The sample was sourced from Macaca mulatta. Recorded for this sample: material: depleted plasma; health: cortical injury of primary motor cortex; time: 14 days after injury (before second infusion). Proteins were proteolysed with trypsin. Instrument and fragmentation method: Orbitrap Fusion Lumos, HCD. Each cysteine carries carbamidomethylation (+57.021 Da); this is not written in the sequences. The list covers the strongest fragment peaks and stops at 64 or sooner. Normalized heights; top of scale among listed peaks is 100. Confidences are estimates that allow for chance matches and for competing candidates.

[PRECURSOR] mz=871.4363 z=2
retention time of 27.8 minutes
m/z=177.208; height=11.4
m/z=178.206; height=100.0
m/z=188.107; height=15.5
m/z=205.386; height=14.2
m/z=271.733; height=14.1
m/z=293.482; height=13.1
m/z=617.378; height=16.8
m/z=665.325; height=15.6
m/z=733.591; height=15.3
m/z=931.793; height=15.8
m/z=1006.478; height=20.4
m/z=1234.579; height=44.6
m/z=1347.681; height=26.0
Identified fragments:
| m/z | ion |
|---|---|
| 1234.58 | y10 |
| 1347.68 | y11 |
| 1006.48 | y8 |
| 617.38 | y5 |
| 665.33 | y11-H2O^2+ |
ID: VASHLEVNCDKSNLR (highly likely, 90%)
PTMs: only the fixed ones | Chemical formula: C71H120N24O25S | Monoisotopic mass: 1740.8577 Da | Error: +0.2 ppm | Bonds covered: 4 of 14 | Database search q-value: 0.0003 | Neutral mass: 1740.858 Da | Stretches of unproven order: V1-H4, E6-V7, N8-D10, K11-R15